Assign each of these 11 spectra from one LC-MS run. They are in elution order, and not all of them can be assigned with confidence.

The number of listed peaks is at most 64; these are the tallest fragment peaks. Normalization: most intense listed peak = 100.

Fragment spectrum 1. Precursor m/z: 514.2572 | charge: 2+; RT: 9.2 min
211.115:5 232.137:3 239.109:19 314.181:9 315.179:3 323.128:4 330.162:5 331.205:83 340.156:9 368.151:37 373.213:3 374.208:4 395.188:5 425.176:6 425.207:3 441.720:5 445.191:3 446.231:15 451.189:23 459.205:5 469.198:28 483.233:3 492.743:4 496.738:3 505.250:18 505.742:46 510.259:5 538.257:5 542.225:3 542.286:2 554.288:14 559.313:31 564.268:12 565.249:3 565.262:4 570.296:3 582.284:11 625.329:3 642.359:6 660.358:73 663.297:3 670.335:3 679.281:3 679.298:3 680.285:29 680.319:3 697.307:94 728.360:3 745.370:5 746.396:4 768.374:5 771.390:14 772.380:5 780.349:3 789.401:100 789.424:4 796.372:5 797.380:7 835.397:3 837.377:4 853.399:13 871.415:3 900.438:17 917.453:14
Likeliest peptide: none found

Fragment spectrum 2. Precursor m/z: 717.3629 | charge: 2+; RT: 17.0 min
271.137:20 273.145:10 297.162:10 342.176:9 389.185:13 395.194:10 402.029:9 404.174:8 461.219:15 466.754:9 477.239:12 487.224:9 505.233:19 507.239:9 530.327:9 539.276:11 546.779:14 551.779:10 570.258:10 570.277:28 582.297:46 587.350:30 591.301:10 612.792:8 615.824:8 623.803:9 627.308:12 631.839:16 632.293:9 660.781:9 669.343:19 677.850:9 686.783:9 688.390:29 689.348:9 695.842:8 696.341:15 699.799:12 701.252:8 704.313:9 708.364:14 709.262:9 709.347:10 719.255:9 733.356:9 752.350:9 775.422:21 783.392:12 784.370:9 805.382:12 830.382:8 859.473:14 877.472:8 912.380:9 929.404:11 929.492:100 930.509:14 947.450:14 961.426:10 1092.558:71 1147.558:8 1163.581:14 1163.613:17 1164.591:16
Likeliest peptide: GNVAYAT[Dehydrated]STGGIVNK (0.85)
Elemental formula: C62H100N18O21 | Theoretical neutral mass: 1432.7310 Da | Order taken from the database: G1-N2, A6-T7, I12-K15
Marked peaks:
271.137 20 b3
273.145 10 unassigned
297.162 10 unassigned
342.176 9 b4
389.185 13 unassigned
395.194 10 unassigned
402.029 9 unassigned
404.174 8 unassigned
461.219 15 unassigned
466.754 9 unassigned
477.239 12 a5
487.224 9 b5-H2O
505.233 19 b5
507.239 9 unassigned
530.327 9 y5
539.276 11 unassigned
546.779 14 y11²⁺
551.779 10 unassigned
570.258 10 unassigned
570.277 28 unassigned
582.297 46 y12²⁺
587.350 30 y6
591.301 10 unassigned
612.792 8 unassigned
615.824 8 unassigned
623.803 9 unassigned
627.308 12 unassigned
631.839 16 y13²⁺
632.293 9 unassigned
660.781 9 unassigned
669.343 19 unassigned
677.850 9 unassigned
686.783 9 unassigned
688.390 29 y7
689.348 9 unassigned
695.842 8 unassigned
696.341 15 unassigned
699.799 12 unassigned
701.252 8 unassigned
704.313 9 unassigned
708.364 14 prec-H2O²⁺
709.262 9 unassigned
709.347 10 unassigned
719.255 9 unassigned
733.356 9 unassigned
752.350 9 unassigned
775.422 21 y8
783.392 12 unassigned
784.370 9 unassigned
805.382 12 unassigned
830.382 8 b9-NH3
859.473 14 unassigned
877.472 8 unassigned
912.380 9 unassigned
929.404 11 unassigned
929.492 100 y10
930.509 14 unassigned
947.450 14 unassigned
961.426 10 b11
1092.558 71 y11
1147.558 8 unassigned
1163.581 14 unassigned
1163.613 17 y12
1164.591 16 unassigned

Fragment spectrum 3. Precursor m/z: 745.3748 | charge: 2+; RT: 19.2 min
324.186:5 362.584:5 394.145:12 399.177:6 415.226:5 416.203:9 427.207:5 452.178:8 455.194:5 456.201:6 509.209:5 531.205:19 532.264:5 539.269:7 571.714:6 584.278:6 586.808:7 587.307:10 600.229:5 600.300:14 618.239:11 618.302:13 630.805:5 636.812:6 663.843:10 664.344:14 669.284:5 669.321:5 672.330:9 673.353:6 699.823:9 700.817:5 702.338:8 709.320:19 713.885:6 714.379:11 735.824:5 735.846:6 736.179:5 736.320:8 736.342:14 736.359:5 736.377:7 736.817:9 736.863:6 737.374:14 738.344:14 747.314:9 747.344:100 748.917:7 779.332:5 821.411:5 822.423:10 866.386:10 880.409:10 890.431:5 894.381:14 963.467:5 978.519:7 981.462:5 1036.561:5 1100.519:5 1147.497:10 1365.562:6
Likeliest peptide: YPGHGPVIHNAEAK (0.85)
Elemental formula: C67H100N20O19 | Theoretical neutral mass: 1488.7474 Da | Peptide ends: one end was not made by the enzyme | Order taken from the database: P2-G3, P6-I8, N10-E12
Marked peaks:
324.186 5 unassigned
362.584 5 unassigned
394.145 12 unassigned
399.177 6 unassigned
415.226 5 unassigned
416.203 9 unassigned
427.207 5 a4
452.178 8 unassigned
455.194 5 b4
456.201 6 unassigned
509.209 5 unassigned
531.205 19 unassigned
532.264 5 y5
539.269 7 unassigned
571.714 6 unassigned
584.278 6 unassigned
586.808 7 y11²⁺
587.307 10 unassigned
600.229 5 unassigned
600.300 14 unassigned
618.239 11 unassigned
618.302 13 unassigned
630.805 5 unassigned
636.812 6 b12²⁺
663.843 10 y13²⁺
664.344 14 y13²⁺ isotope
669.284 5 unassigned
669.321 5 y6
672.330 9 b13²⁺
673.353 6 unassigned
699.823 9 unassigned
700.817 5 unassigned
702.338 8 unassigned
709.320 19 unassigned
713.885 6 unassigned
714.379 11 unassigned
735.824 5 unassigned
735.846 6 unassigned
736.179 5 unassigned
736.320 8 unassigned
736.342 14 unassigned
736.359 5 unassigned
736.377 7 prec-H2O²⁺
736.817 9 unassigned
736.863 6 prec-NH3²⁺
737.374 14 unassigned
738.344 14 unassigned
747.314 9 unassigned
747.344 100 unassigned
748.917 7 unassigned
779.332 5 unassigned
821.411 5 b8
822.423 10 unassigned
866.386 10 unassigned
880.409 10 unassigned
890.431 5 unassigned
894.381 14 unassigned
963.467 5 unassigned
978.519 7 y9
981.462 5 unassigned
1036.561 5 unassigned
1100.519 5 unassigned
1147.497 10 unassigned
1365.562 6 unassigned

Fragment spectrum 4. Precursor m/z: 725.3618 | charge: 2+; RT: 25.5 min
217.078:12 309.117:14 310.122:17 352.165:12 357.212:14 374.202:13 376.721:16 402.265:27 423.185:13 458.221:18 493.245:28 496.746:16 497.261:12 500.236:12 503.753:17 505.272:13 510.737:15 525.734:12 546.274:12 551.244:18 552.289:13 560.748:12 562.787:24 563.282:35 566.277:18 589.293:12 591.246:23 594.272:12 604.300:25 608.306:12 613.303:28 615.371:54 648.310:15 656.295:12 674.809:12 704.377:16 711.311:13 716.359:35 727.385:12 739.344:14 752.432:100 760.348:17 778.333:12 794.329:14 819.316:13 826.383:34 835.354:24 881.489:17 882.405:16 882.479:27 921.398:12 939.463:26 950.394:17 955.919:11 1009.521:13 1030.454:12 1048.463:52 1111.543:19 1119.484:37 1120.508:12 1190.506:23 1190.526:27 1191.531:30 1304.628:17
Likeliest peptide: [Glu->pyro-Glu]-EITDQEHNVAALK (0.65)
Marked peaks:
217.078 12 unassigned
309.117 14 unassigned
310.122 17 unassigned
352.165 12 unassigned
357.212 14 unassigned
374.202 13 unassigned
376.721 16 y7²⁺
402.265 27 y4
423.185 13 b4-H2O
458.221 18 internal ITDQ
493.245 28 unassigned
496.746 16 unassigned
497.261 12 unassigned
500.236 12 unassigned
503.753 17 unassigned
505.272 13 y9²⁺
510.737 15 unassigned
525.734 12 unassigned
546.274 12 unassigned
551.244 18 b5-H2O
552.289 13 unassigned
560.748 12 unassigned
562.787 24 y10²⁺
563.282 35 unassigned
566.277 18 unassigned
589.293 12 unassigned
591.246 23 unassigned
594.272 12 unassigned
604.300 25 y11-H2O²⁺
608.306 12 unassigned
613.303 28 y11²⁺
615.371 54 y6
648.310 15 unassigned
656.295 12 unassigned
674.809 12 unassigned
704.377 16 unassigned
711.311 13 unassigned
716.359 35 prec-H2O²⁺
727.385 12 unassigned
739.344 14 unassigned
752.432 100 y7
760.348 17 unassigned
778.333 12 unassigned
794.329 14 unassigned
819.316 13 unassigned
826.383 34 unassigned
835.354 24 b7
881.489 17 y8
882.405 16 unassigned
882.479 27 unassigned
921.398 12 unassigned
939.463 26 unassigned
950.394 17 unassigned
955.919 11 unassigned
1009.521 13 y9
1030.454 12 b9-H2O
1048.463 52 b9
1111.543 19 unassigned
1119.484 37 b10
1120.508 12 unassigned
1190.506 23 unassigned
1190.526 27 b11
1191.531 30 b11 isotope
1304.628 17 unassigned

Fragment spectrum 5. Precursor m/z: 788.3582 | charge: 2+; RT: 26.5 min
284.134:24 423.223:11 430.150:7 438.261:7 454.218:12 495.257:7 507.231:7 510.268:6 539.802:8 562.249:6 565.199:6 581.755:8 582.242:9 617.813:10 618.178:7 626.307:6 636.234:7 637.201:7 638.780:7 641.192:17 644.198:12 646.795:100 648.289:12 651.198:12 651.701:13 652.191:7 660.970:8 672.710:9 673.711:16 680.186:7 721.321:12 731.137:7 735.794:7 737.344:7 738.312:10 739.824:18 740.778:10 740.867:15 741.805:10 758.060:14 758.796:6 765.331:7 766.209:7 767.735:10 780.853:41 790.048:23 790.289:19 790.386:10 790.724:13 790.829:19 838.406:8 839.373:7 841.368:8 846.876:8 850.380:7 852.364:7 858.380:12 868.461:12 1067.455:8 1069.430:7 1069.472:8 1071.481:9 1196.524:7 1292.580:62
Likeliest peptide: PWPQLDTGSSESSGK (0.65)
Marked peaks:
284.134 24 b2
423.223 11 unassigned
430.150 7 unassigned
438.261 7 unassigned
454.218 12 unassigned
495.257 7 unassigned
507.231 7 y5
510.268 6 unassigned
539.802 8 unassigned
562.249 6 unassigned
565.199 6 unassigned
581.755 8 unassigned
582.242 9 unassigned
617.813 10 unassigned
618.178 7 unassigned
626.307 6 unassigned
636.234 7 unassigned
637.201 7 unassigned
638.780 7 unassigned
641.192 17 unassigned
644.198 12 unassigned
646.795 100 y13²⁺
648.289 12 unassigned
651.198 12 unassigned
651.701 13 unassigned
652.191 7 unassigned
660.970 8 unassigned
672.710 9 unassigned
673.711 16 unassigned
680.186 7 unassigned
721.321 12 unassigned
731.137 7 unassigned
735.794 7 unassigned
737.344 7 b6
738.312 10 y8
739.824 18 y14²⁺
740.778 10 unassigned
740.867 15 unassigned
741.805 10 unassigned
758.060 14 unassigned
758.796 6 unassigned
765.331 7 unassigned
766.209 7 unassigned
767.735 10 unassigned
780.853 41 unassigned
790.048 23 unassigned
790.289 19 unassigned
790.386 10 unassigned
790.724 13 unassigned
790.829 19 unassigned
838.406 8 b7
839.373 7 y9
841.368 8 unassigned
846.876 8 unassigned
850.380 7 unassigned
852.364 7 unassigned
858.380 12 unassigned
868.461 12 unassigned
1067.455 8 y11
1069.430 7 unassigned
1069.472 8 b10
1071.481 9 unassigned
1196.524 7 unassigned
1292.580 62 y13

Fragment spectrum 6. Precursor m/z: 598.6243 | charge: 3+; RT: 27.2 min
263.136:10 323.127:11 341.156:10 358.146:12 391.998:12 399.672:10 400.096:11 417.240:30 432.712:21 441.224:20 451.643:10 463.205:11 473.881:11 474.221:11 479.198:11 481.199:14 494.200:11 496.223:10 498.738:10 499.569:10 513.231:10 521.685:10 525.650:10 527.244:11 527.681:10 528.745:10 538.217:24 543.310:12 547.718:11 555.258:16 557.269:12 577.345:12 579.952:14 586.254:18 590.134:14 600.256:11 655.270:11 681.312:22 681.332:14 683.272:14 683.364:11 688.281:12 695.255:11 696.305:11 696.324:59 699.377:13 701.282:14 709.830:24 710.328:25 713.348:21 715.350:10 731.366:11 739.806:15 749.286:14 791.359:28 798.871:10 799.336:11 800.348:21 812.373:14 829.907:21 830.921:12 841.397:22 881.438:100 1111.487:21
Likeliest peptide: IVYGHLDDPAGQE[Dehydrated]IER (0.80); else IVYGHLDDPAGQEIE[Dehydrated]R (0.05)
The doubt is over which residue is modified.
Marked peaks under the best match:
263.136 10 unassigned
323.127 11 unassigned
341.156 10 unassigned
358.146 12 internal YGH
391.998 12 unassigned
399.672 10 unassigned
400.096 11 unassigned
417.240 30 y3
432.712 21 y8-NH3²⁺
441.224 20 y8²⁺
451.643 10 unassigned
463.205 11 unassigned
473.881 11 unassigned
474.221 11 unassigned
479.198 11 unassigned
481.199 14 internal HLDD
494.200 11 unassigned
496.223 10 unassigned
498.738 10 y9²⁺
499.569 10 unassigned
513.231 10 unassigned
521.685 10 unassigned
525.650 10 unassigned
527.244 11 unassigned
527.681 10 unassigned
528.745 10 unassigned
538.217 24 unassigned
543.310 12 unassigned
547.718 11 unassigned
555.258 16 unassigned
557.269 12 unassigned
577.345 12 unassigned
579.952 14 unassigned
586.254 18 unassigned
590.134 14 unassigned
600.256 11 unassigned
655.270 11 unassigned
681.312 22 y12²⁺
681.332 14 unassigned
683.272 14 unassigned
683.364 11 unassigned
688.281 12 unassigned
695.255 11 unassigned
696.305 11 unassigned
696.324 59 y6-NH3
699.377 13 unassigned
701.282 14 unassigned
709.830 24 y13²⁺
710.328 25 y13²⁺ isotope
713.348 21 y6
715.350 10 unassigned
731.366 11 unassigned
739.806 15 unassigned
749.286 14 unassigned
791.359 28 y14²⁺
798.871 10 unassigned
799.336 11 unassigned
800.348 21 unassigned
812.373 14 unassigned
829.907 21 unassigned
830.921 12 unassigned
841.397 22 unassigned
881.438 100 y8
1111.487 21 y10

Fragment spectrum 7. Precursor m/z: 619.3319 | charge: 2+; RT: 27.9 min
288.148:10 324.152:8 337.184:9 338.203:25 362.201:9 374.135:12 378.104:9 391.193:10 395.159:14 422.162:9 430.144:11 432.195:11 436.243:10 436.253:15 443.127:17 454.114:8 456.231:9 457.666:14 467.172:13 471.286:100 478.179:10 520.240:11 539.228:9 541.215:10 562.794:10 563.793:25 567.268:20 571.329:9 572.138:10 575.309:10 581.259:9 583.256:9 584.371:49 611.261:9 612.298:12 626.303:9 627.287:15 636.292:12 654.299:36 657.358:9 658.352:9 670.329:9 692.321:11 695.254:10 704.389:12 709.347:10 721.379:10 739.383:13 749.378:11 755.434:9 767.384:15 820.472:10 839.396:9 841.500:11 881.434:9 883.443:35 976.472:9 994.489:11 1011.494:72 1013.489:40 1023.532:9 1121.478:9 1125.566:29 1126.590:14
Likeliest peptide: ILE[Dehydrated]DNSIPQVK (0.75); else ILED[Dehydrated]NSIPQVK (0.10)
The doubt is over which residue is modified.
Marked peaks under the best match:
288.148 10 unassigned
324.152 8 unassigned
337.184 9 unassigned
338.203 25 b3
362.201 9 unassigned
374.135 12 unassigned
378.104 9 unassigned
391.193 10 unassigned
395.159 14 unassigned
422.162 9 unassigned
430.144 11 unassigned
432.195 11 unassigned
436.243 10 unassigned
436.253 15 unassigned
443.127 17 unassigned
454.114 8 unassigned
456.231 9 unassigned
457.666 14 unassigned
467.172 13 unassigned
471.286 100 y4
478.179 10 unassigned
520.240 11 unassigned
539.228 9 unassigned
541.215 10 unassigned
562.794 10 y10²⁺
563.793 25 unassigned
567.268 20 b5
571.329 9 unassigned
572.138 10 unassigned
575.309 10 unassigned
581.259 9 unassigned
583.256 9 unassigned
584.371 49 y5
611.261 9 unassigned
612.298 12 unassigned
626.303 9 a6
627.287 15 unassigned
636.292 12 b6-H2O
654.299 36 b6
657.358 9 unassigned
658.352 9 unassigned
670.329 9 unassigned
692.321 11 unassigned
695.254 10 unassigned
704.389 12 unassigned
709.347 10 unassigned
721.379 10 unassigned
739.383 13 unassigned
749.378 11 b7-H2O
755.434 9 unassigned
767.384 15 b7
820.472 10 unassigned
839.396 9 unassigned
841.500 11 unassigned
881.434 9 unassigned
883.443 35 y8-NH3
976.472 9 unassigned
994.489 11 unassigned
1011.494 72 y9
1013.489 40 unassigned
1023.532 9 unassigned
1121.478 9 unassigned
1125.566 29 unassigned
1126.590 14 unassigned

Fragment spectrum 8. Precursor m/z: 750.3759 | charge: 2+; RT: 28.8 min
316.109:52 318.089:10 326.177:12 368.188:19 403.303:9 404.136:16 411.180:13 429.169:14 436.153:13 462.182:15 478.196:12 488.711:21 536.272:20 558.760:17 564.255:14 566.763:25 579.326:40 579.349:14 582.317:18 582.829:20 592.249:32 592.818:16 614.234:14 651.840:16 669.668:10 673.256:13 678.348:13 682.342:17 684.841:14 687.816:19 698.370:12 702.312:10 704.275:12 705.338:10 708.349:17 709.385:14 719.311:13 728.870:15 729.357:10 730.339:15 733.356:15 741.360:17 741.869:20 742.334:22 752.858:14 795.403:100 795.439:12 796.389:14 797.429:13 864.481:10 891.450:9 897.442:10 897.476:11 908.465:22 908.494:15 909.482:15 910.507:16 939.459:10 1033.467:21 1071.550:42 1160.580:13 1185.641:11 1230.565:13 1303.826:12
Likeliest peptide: Q[Deamidated]ADLYISEGLHPR (0.65)
Marked peaks:
316.109 52 b3
318.089 10 unassigned
326.177 12 unassigned
368.188 19 unassigned
403.303 9 unassigned
404.136 16 unassigned
411.180 13 b4-H2O
429.169 14 unassigned
436.153 13 unassigned
462.182 15 unassigned
478.196 12 unassigned
488.711 21 unassigned
536.272 20 y9²⁺
558.760 17 unassigned
564.255 14 unassigned
566.763 25 unassigned
579.326 40 y5
579.349 14 unassigned
582.317 18 unassigned
582.829 20 unassigned
592.249 32 b5
592.818 16 y10²⁺
614.234 14 unassigned
651.840 16 unassigned
669.668 10 unassigned
673.256 13 unassigned
678.348 13 unassigned
682.342 17 unassigned
684.841 14 unassigned
687.816 19 unassigned
698.370 12 unassigned
702.312 10 unassigned
704.275 12 unassigned
705.338 10 b6
708.349 17 unassigned
709.385 14 unassigned
719.311 13 unassigned
728.870 15 unassigned
729.357 10 unassigned
730.339 15 unassigned
733.356 15 unassigned
741.360 17 prec-H2O²⁺
741.869 20 prec-NH3²⁺
742.334 22 unassigned
752.858 14 unassigned
795.403 100 y7
795.439 12 unassigned
796.389 14 unassigned
797.429 13 unassigned
864.481 10 unassigned
891.450 9 y8-NH3
897.442 10 unassigned
897.476 11 unassigned
908.465 22 unassigned
908.494 15 y8
909.482 15 unassigned
910.507 16 unassigned
939.459 10 unassigned
1033.467 21 unassigned
1071.550 42 y9
1160.580 13 unassigned
1185.641 11 unassigned
1230.565 13 unassigned
1303.826 12 unassigned

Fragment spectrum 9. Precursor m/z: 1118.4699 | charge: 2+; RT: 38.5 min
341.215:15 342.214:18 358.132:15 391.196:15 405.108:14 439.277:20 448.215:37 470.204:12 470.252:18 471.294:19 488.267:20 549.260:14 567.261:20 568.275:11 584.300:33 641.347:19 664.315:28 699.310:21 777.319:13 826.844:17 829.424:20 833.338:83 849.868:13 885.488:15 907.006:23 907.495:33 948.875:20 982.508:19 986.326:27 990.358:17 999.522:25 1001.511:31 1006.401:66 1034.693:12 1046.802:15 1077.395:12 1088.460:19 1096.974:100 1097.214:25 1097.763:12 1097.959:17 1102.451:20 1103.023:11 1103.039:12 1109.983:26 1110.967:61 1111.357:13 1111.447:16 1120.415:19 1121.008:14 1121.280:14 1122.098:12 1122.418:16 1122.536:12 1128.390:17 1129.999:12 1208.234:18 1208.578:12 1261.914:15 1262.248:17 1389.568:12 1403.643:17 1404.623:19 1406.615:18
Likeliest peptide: LLNENPFK[Carbamyl]C[Carbamidomethyl]EDPC[Carbamidomethyl]EGENK (0.40)
Marked peaks:
341.215 15 b3
342.214 18 unassigned
358.132 15 unassigned
391.196 15 unassigned
405.108 14 unassigned
439.277 20 unassigned
448.215 37 unassigned
470.204 12 unassigned
470.252 18 b4
471.294 19 unassigned
488.267 20 unassigned
549.260 14 unassigned
567.261 20 unassigned
568.275 11 unassigned
584.300 33 b5
641.347 19 unassigned
664.315 28 b6-NH3
699.310 21 unassigned
777.319 13 unassigned
826.844 17 y13²⁺
829.424 20 unassigned
833.338 83 y7
849.868 13 unassigned
885.488 15 unassigned
907.006 23 unassigned
907.495 33 unassigned
948.875 20 unassigned
982.508 19 b8-NH3
986.326 27 unassigned
990.358 17 unassigned
999.522 25 b8
1001.511 31 unassigned
1006.401 66 unassigned
1034.693 12 unassigned
1046.802 15 unassigned
1077.395 12 y9
1088.460 19 unassigned
1096.974 100 unassigned
1097.214 25 unassigned
1097.763 12 unassigned
1097.959 17 unassigned
1102.451 20 unassigned
1103.023 11 unassigned
1103.039 12 unassigned
1109.983 26 prec-NH3²⁺
1110.967 61 unassigned
1111.357 13 unassigned
1111.447 16 unassigned
1120.415 19 unassigned
1121.008 14 unassigned
1121.280 14 unassigned
1122.098 12 unassigned
1122.418 16 unassigned
1122.536 12 unassigned
1128.390 17 unassigned
1129.999 12 unassigned
1208.234 18 unassigned
1208.578 12 unassigned
1261.914 15 unassigned
1262.248 17 unassigned
1389.568 12 unassigned
1403.643 17 b11
1404.623 19 unassigned
1406.615 18 unassigned

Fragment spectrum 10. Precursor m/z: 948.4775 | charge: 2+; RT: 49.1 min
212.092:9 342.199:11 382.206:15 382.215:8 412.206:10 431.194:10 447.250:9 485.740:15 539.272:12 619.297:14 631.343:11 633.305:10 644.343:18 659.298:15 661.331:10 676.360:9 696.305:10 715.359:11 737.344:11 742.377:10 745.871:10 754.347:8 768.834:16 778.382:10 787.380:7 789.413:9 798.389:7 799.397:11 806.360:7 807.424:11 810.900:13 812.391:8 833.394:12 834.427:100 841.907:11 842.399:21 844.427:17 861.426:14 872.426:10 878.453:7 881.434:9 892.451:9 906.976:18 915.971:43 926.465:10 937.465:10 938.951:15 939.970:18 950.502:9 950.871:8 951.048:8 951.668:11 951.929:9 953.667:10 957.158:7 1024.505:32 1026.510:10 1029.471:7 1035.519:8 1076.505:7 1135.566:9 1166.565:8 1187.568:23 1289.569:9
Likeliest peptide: DIPNVAVYPHNGMIDLK (0.70)
Marked peaks:
212.092 9 unassigned
342.199 11 internal IDL
382.206 15 unassigned
382.215 8 unassigned
412.206 10 unassigned
431.194 10 unassigned
447.250 9 unassigned
485.740 15 unassigned
539.272 12 b5
619.297 14 unassigned
631.343 11 unassigned
633.305 10 unassigned
644.343 18 unassigned
659.298 15 unassigned
661.331 10 unassigned
676.360 9 y6
696.305 10 b13-NH3²⁺
715.359 11 unassigned
737.344 11 unassigned
742.377 10 unassigned
745.871 10 unassigned
754.347 8 unassigned
768.834 16 unassigned
778.382 10 unassigned
787.380 7 unassigned
789.413 9 unassigned
798.389 7 unassigned
799.397 11 unassigned
806.360 7 unassigned
807.424 11 unassigned
810.900 13 unassigned
812.391 8 unassigned
833.394 12 unassigned
834.427 100 y15²⁺
841.907 11 unassigned
842.399 21 unassigned
844.427 17 unassigned
861.426 14 unassigned
872.426 10 b8
878.453 7 unassigned
881.434 9 unassigned
892.451 9 unassigned
906.976 18 unassigned
915.971 43 unassigned
926.465 10 unassigned
937.465 10 unassigned
938.951 15 unassigned
939.970 18 prec-NH3²⁺
950.502 9 unassigned
950.871 8 unassigned
951.048 8 unassigned
951.668 11 unassigned
951.929 9 unassigned
953.667 10 unassigned
957.158 7 unassigned
1024.505 32 y9
1026.510 10 unassigned
1029.471 7 unassigned
1035.519 8 unassigned
1076.505 7 unassigned
1135.566 9 unassigned
1166.565 8 unassigned
1187.568 23 y10
1289.569 9 unassigned

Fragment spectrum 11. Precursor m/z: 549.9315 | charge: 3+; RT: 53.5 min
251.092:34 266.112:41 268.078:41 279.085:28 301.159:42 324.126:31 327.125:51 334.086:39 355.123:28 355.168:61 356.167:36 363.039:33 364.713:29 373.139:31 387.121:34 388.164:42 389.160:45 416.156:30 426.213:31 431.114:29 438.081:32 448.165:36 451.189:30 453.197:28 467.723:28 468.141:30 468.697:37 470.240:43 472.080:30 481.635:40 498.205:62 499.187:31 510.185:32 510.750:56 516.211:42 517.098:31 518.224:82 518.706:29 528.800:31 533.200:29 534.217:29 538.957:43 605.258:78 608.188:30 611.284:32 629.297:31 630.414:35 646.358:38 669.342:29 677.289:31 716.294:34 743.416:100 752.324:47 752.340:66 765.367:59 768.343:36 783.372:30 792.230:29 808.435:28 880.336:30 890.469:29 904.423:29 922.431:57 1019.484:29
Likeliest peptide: QVC[Carbamidomethyl]QLPGLFSYAQH (0.99)
Elemental formula: C74H110N20O21S | Theoretical neutral mass: 1646.7875 Da | Peptide ends: one end was not made by the enzyme | Order taken from the database: Q1-C3, A12-H14
Marked peaks:
251.092 34 unassigned
266.112 41 unassigned
268.078 41 unassigned
279.085 28 unassigned
301.159 42 unassigned
324.126 31 unassigned
327.125 51 unassigned
334.086 39 unassigned
355.123 28 unassigned
355.168 61 y3
356.167 36 unassigned
363.039 33 unassigned
364.713 29 unassigned
373.139 31 unassigned
387.121 34 unassigned
388.164 42 b3
389.160 45 unassigned
416.156 30 unassigned
426.213 31 unassigned
431.114 29 unassigned
438.081 32 unassigned
448.165 36 unassigned
451.189 30 unassigned
453.197 28 unassigned
467.723 28 unassigned
468.141 30 unassigned
468.697 37 unassigned
470.240 43 unassigned
472.080 30 unassigned
481.635 40 unassigned
498.205 62 b4-H2O
499.187 31 b4-NH3
510.185 32 unassigned
510.750 56 unassigned
516.211 42 b4
517.098 31 unassigned
518.224 82 y4
518.706 29 unassigned
528.800 31 unassigned
533.200 29 unassigned
534.217 29 unassigned
538.957 43 unassigned
605.258 78 y5
608.188 30 unassigned
611.284 32 b5-H2O
629.297 31 b5
630.414 35 unassigned
646.358 38 unassigned
669.342 29 unassigned
677.289 31 unassigned
716.294 34 unassigned
743.416 100 unassigned
752.324 47 unassigned
752.340 66 y6
765.367 59 b7-H2O
768.343 36 unassigned
783.372 30 b7
792.230 29 unassigned
808.435 28 unassigned
880.336 30 unassigned
890.469 29 unassigned
904.423 29 y8-H2O
922.431 57 y8
1019.484 29 y9

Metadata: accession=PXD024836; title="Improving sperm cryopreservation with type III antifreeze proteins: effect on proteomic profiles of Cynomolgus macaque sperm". Sample conditions: organism: Macaca fascicularis; material: sperm. Protein cleavage by trypsin. The instrument was timsTOF Pro.